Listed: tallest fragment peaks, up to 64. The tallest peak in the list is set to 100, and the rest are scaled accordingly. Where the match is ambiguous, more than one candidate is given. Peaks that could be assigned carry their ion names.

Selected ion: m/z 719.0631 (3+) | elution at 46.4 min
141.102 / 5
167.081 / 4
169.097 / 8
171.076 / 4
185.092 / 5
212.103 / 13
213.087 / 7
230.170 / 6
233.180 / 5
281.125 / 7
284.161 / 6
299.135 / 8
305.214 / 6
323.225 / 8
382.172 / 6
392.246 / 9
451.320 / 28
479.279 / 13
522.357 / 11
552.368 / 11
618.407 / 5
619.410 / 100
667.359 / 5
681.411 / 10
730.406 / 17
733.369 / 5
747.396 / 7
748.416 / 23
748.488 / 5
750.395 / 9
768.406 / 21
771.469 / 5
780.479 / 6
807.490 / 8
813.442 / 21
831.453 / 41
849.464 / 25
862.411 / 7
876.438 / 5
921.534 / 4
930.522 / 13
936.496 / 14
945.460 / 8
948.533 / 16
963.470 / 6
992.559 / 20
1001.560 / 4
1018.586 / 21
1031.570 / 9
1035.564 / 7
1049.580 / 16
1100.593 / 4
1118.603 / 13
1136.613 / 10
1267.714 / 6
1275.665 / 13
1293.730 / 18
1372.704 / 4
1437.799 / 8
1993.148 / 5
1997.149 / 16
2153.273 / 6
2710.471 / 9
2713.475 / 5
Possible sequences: no peptide assigned

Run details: The sample was obtained from Rattus norvegicus. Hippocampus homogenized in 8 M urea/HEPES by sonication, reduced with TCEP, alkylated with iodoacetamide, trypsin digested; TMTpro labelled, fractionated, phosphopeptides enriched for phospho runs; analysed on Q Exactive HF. Experimental condition: material: hippocampus; time: aged (70 weeks old at start); tmt mix: ethanol gavage and water gavage rats; fraction: 18. Enzyme used for proteolysis: trypsin. Instrument used: Q Exactive HF.